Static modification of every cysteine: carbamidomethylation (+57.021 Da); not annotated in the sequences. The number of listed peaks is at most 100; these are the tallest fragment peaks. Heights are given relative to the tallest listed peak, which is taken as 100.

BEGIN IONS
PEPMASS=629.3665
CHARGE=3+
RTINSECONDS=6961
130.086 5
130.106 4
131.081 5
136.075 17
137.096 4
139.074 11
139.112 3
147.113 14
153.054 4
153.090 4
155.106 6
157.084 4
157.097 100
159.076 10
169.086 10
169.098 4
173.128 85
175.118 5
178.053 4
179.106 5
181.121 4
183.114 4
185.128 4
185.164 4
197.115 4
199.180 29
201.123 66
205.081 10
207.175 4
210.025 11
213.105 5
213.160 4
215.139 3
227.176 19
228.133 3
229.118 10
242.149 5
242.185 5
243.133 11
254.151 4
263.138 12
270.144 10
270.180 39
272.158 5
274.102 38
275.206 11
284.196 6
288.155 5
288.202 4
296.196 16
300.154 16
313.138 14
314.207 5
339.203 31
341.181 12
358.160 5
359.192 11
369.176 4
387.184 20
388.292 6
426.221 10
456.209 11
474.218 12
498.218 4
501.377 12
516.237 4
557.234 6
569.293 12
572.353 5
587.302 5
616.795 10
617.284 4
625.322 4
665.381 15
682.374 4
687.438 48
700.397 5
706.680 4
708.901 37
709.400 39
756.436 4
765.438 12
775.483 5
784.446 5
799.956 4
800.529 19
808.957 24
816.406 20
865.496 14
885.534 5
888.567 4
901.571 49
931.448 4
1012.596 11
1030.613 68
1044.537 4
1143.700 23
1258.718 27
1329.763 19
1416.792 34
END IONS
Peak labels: {"147.113": "y1 +K", "275.206": "y2 +K", "388.292": "y3 +L", "501.377": "y4 +I", "687.438": "y6 +GE", "800.529": "y7 +I", "901.571": "y8 +T", "1030.613": "y9 +E", "1143.700": "y10 +I", "572.353": "y10²⁺", "1258.718": "y11 +D", "1329.763": "y12 +A", "665.381": "y12²⁺", "1416.792": "y13 +S", "708.901": "y13²⁺", "765.438": "y14²⁺ +I", "808.957": "y15²⁺ +S", "865.496": "y16²⁺ +L", "157.097": "b1 +(+43.01)-I", "270.180": "b2 +L", "130.086": "y1-NH3", "1012.596": "y9-H2O", "756.436": "y14-H2O²⁺", "799.956": "y15-H2O²⁺", "339.203": "b3-H2O", "242.185": "a2", "131.081": "internal SA-CO", "159.076": "internal SA", "173.128": "internal LS-CO", "183.114": "internal LS-H2O", "199.180": "internal IL-CO", "201.123": "internal LS", "215.139": "internal TI", "227.176": "internal IL", "229.118": "internal DI", "243.133": "internal IE", "254.151": "internal ISA-H2O", "270.144": "internal SIS-H2O", "272.158": "internal ISA", "274.102": "internal SAD", "288.155": "internal SIS", "296.196": "internal LSI-H2O", "300.154": "internal ADI", "314.207": "internal LSI", "358.160": "internal DIE", "359.192": "internal SISA", "387.184": "internal ISAD", "709.400": "y13²⁺ iso1"}
Assignment: (+43.01)-ILSISADIETIGEILKK
Match probability: 99%
Formula: C84H148N20O28
Calculated mass: 1885.0772 Da
Error: +0.3 ppm
Bonds covered: 15 of 16

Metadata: The sample material stems from Homo sapiens. Sample conditions: material: lung tissue; clinical group: lung adenocarcinoma tumor; method: nanoLC-MS/MS, Q Exactive Plus, data-dependent, label-free. For digestion, trypsin was used. For these spectra the fragmentation method was HCD.